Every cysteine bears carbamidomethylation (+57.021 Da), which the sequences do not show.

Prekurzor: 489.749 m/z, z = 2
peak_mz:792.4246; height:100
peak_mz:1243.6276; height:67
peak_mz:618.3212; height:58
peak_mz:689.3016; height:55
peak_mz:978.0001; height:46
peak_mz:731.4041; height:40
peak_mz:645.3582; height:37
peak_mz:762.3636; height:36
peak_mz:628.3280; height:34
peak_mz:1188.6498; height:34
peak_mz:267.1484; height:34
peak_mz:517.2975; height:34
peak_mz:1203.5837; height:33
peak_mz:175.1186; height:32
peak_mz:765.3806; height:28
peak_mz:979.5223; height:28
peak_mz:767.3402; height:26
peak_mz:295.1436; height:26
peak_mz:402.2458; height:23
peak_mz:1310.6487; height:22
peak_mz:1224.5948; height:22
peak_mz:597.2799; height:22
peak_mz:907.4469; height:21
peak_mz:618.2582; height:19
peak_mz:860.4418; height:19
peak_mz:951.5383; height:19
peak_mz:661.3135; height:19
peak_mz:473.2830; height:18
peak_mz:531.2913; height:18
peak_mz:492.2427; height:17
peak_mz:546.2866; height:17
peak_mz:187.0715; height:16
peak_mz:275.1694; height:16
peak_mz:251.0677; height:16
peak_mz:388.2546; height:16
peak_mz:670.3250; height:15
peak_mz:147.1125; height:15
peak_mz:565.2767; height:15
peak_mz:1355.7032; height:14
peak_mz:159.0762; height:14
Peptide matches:
  ADFQELGAK - 99%
Modified residues: none
Elemental formula: C43H67N11O15
Theoretical neutral mass: 977.4818 Da
Explained intensity: 27%
Bonds covered: 7 of 8
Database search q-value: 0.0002
Source protein: Multimerin-2 (MMRN2, Q9H8L6)
Position in protein: 284-292
Protein's organism: Homo sapiens
Peak annotations:
- y1, 147.1125
- a2, 159.0762
- b2, 187.0715
- y3, 275.1694
- y4, 388.2546
- y5, 517.2975
- y6-NH3, 628.3280
- y6, 645.3582
- y7, 792.4246
- y8, 907.4469

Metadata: Material from Homo sapiens was analysed. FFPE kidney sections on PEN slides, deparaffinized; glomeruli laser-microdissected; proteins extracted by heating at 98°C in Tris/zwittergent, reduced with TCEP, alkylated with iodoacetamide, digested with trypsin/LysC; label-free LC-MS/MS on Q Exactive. The sample: material: kidney glomeruli (laser-microdissected, FFPE biopsy); clinical group: membranous nephropathy. Peptides were generated by digestion with trypsin. Acquisition instrument: Q Exactive.